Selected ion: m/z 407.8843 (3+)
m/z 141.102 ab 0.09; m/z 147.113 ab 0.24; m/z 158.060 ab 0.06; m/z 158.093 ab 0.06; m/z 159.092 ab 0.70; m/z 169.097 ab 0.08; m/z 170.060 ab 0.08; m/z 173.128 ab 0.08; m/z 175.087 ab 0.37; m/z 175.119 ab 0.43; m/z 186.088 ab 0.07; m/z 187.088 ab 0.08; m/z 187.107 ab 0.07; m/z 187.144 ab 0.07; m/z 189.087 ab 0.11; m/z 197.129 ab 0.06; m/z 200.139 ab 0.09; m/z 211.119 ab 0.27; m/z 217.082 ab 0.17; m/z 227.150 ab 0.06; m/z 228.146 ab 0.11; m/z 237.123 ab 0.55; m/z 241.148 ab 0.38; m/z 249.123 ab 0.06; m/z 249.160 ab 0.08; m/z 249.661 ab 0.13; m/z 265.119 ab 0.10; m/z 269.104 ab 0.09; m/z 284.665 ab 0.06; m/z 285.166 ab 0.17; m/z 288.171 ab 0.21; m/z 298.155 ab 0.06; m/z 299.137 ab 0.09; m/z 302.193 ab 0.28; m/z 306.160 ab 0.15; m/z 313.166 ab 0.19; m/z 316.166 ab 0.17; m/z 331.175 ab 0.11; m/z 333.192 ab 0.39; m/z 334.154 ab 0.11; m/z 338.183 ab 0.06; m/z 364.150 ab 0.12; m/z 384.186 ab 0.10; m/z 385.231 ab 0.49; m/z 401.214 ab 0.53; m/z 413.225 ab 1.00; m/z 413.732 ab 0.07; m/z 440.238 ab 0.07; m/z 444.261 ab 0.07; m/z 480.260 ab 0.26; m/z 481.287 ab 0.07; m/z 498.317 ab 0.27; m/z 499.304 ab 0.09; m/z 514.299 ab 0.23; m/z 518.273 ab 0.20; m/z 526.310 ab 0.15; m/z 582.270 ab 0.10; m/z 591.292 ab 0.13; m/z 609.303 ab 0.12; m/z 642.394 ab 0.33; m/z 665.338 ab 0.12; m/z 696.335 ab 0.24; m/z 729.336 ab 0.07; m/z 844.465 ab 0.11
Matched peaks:
  147.113 y1 +K
  333.192 y2 +W
  480.260 y3 +F
  609.303 y4 +E
  696.335 y5 +S
  313.166 y7+++ +QL
  228.146 b2 +AR
  285.166 b3 +G
  413.225 b4 +Q
  526.310 b5 +L
  316.166 y2-NH3
  591.292 y4-H2O
  211.119 b2-NH3
  385.231 a4
  498.317 a5
  364.150 int(SEF)
  159.092 Imm-W
Candidates: {"ARGQLSEFWK": "99%"}
Formula: C56H84N16O15; Calculated mass: 1220.6302 Da; Share of listed intensity explained: 43%; Bonds covered: 8 of 9; Neutral mass: 1220.631 Da; Residues whose order the peaks leave open: A1-R2

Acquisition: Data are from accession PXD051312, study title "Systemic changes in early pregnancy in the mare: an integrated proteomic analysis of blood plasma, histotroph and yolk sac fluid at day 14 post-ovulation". The specimen is from Equus caballus. Protease for the digest: trypsin. Fragmentation type: HCD.